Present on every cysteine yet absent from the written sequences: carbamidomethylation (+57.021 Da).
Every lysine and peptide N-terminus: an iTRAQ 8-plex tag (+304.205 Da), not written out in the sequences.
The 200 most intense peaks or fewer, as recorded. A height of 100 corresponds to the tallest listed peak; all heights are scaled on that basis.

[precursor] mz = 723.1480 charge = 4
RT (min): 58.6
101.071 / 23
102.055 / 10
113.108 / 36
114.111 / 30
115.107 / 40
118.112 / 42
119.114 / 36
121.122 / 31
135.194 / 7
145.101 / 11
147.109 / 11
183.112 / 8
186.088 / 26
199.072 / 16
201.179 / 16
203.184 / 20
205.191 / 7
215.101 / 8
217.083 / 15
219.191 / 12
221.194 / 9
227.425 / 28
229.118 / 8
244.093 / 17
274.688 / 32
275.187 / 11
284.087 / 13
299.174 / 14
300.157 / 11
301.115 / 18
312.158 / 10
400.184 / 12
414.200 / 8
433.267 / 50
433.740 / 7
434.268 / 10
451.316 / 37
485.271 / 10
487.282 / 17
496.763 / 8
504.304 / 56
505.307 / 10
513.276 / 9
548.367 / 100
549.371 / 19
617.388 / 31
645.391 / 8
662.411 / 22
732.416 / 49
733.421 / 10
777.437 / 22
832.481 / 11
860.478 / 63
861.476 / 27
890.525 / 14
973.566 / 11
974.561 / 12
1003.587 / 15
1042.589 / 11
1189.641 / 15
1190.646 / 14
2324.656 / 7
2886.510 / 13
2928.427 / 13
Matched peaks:
* 451.316 = y1
* 548.367 = y2
* 274.688 = y2^2
* 662.411 = y3
* 777.437 = y4
* 890.525 = y5
* 1003.587 = y6
* 433.267 = b1
* 504.304 = b2
* 617.388 = b3
* 732.416 = b4
* 860.478 = b5
* 973.566 = b6
* 1189.641 = b8
* 645.391 = y3-NH3
* 487.282 = b2-NH3
* 1042.589 = b7-H2O
* 832.481 = a5
* 186.088 = internal GQ
* 215.101 = internal DV
* 229.118 = internal LD
* 244.093 = internal DQ
* 300.157 = internal ALD
* 301.115 = internal GQD
* 400.184 = internal GQDV
* 101.071 = imm. Q
* 102.055 = imm. E
* 113.108 = reporter ion
* 114.111 = reporter ion
* 115.107 = reporter ion
* 118.112 = reporter ion
* 119.114 = reporter ion
* 121.122 = reporter ion
* 275.187 = y2^2 isotope
* 434.268 = b1 isotope
* 505.307 = b2 isotope
* 549.371 = y2 isotope
* 733.421 = b4 isotope
* 861.476 = b5 isotope
* 974.561 = b6 isotope
* 1190.646 = b8 isotope
Candidates, best first: {"QALDQLSEIGQDVGQLLDNPK": 0.99}
PTMs: only the fixed ones
Elemental formula: C111[13C]14H209N33[15N]2O42
Theoretical neutral mass: 2888.5705 Da
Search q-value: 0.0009
Observed mass: 2888.563 Da
Stretches of unproven order: S7-E8, I9-Q15

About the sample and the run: Species: Capra hircus. The sample: strain: Anhui white goat; material: ovary; itraq mix: prepubertal and pubertal ovaries. Proteins were proteolysed with trypsin. The peptides were measured on Q Exactive HF.